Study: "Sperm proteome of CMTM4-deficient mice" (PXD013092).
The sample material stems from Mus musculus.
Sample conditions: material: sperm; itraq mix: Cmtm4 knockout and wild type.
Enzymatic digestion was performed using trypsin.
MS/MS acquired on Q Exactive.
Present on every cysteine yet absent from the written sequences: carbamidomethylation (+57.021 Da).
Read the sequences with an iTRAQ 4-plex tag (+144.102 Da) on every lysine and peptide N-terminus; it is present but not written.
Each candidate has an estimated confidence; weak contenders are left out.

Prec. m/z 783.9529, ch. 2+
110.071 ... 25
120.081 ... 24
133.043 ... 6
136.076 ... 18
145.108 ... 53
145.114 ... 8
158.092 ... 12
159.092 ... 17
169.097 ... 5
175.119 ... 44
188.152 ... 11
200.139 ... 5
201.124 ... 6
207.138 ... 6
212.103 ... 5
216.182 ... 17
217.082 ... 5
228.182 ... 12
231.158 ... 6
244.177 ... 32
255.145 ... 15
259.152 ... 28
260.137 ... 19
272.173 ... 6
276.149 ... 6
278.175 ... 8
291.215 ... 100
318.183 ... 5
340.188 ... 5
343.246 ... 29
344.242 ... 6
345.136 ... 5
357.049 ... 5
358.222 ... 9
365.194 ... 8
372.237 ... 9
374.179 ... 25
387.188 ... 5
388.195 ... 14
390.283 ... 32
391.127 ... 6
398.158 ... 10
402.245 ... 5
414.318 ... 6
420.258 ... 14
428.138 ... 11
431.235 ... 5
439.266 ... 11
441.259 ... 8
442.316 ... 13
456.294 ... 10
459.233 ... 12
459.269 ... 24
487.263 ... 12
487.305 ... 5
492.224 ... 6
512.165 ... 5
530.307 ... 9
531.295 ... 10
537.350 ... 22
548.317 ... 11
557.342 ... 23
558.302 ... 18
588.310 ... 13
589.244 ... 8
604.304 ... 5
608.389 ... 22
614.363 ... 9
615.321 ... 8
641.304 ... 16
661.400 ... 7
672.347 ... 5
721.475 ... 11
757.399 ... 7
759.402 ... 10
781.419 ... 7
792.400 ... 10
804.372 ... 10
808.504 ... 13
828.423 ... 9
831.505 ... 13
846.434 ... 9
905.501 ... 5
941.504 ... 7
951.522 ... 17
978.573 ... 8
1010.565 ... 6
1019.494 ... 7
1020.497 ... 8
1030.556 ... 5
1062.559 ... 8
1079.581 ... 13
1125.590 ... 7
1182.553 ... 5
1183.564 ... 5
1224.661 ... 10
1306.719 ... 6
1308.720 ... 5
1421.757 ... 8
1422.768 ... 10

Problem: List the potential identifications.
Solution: VVVDSDSLAFVK - very high, 99%

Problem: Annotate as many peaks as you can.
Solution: 291.215 = y1, 145.108 = tag ion, 390.283 = y2, 244.177 = b1, 343.246 = b2, 120.081 = imm F, 557.342 = b4, 608.389 = y4, 537.350 = y3, 216.182 = a1, 442.316 = b3, 808.504 = y6, 721.475 = y5, 759.402 = b6, 1224.661 = y10, 846.434 = b7, 828.423 = b7-H2O, 1125.590 = y9, 941.504 = b8-H2O, 1010.565 = y8, 414.318 = a3, 1030.556 = b9, 318.183 = AFV internal, 387.188 = DSLA internal

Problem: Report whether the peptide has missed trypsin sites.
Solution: Missed cleavages: none.

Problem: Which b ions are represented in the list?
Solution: b1, b2, b3, b4, b6, b7 and b9.